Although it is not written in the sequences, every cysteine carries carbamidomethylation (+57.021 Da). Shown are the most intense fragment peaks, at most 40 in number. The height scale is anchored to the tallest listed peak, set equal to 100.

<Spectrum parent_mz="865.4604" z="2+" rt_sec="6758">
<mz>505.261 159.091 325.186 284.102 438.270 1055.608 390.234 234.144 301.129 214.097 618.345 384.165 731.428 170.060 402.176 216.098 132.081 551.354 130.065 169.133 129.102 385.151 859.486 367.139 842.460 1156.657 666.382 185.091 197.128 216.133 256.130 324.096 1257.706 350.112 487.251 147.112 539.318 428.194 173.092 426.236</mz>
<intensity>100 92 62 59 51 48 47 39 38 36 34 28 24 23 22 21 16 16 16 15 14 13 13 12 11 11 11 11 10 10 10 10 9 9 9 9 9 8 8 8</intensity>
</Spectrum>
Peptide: WNTATTPVQLIN[+0.9840]GVSK (0.99)
Calculated mass: 1728.9046 Da; Error: +0.9 ppm; Source protein: Major fimbrial subunit (pmfA, Q04681); Residues: 137-152; Protein's organism: Proteus mirabilis; Residues the ladder does not order: W1-N2, P7-V8, G13-V14
Explained peaks: [(147.11, "y1+"), (234.14, "y2+"), (390.23, "y4+"), (505.26, "y5+"), (618.35, "y6+"), (731.43, "y7+"), (859.49, "y8+"), (1055.61, "y10+"), (1156.66, "y11+"), (1257.71, "y12+"), (301.13, "b2+"), (402.18, "b3+"), (129.10, "y1-H2O+"), (216.13, "y2-H2O+"), (487.25, "y5-H2O+"), (842.46, "y8-NH3+"), (284.10, "b2-NH3+"), (384.17, "b3-H2O+"), (385.15, "b3-NH3+"), (169.13, "internal PV-CO"), (173.09, "internal TA"), (197.13, "internal PV"), (216.10, "internal NT"), (325.19, "internal PVQ"), (426.24, "internal TPVQ"), (438.27, "internal PVQL"), (551.35, "internal PVQLI"), (666.38, "internal PVQLIN[+0.9840]"), (159.09, "imm W")]

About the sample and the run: Organisms in this study: Candida albicans and Proteus mirabilis HI4320. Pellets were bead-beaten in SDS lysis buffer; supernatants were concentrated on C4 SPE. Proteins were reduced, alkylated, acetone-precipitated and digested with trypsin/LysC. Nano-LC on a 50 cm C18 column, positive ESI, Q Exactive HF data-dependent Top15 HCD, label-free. Sample details: strain: HI4320; medium: KBM cell culture medium; treatment: none (unconditioned medium); time: 5 h. The enzyme used for digestion was trypsin. Analysis was carried out on Q Exactive HF.